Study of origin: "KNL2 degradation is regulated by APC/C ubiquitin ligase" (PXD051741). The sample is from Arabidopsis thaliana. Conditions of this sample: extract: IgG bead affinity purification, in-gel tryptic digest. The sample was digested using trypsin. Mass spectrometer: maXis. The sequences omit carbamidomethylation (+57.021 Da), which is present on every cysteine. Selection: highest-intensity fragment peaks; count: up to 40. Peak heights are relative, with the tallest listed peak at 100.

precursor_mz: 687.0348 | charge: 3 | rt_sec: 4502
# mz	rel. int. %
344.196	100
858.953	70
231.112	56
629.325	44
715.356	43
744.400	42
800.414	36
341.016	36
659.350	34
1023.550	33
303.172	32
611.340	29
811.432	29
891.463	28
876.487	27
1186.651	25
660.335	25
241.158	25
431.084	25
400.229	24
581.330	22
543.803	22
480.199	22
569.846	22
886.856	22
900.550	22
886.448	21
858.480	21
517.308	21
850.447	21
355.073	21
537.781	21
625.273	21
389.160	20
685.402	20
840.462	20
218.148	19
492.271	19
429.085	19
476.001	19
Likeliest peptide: (+26)-FGIVEGLMTTVHSITATQK - about even
Measured neutral mass: 2058.083 Da
Annotation: 344.196: b3, 231.112: b2, 629.325: b6, 744.400: y14++, 800.414: y15-NH3++, 659.350: y12++, 1186.651: y11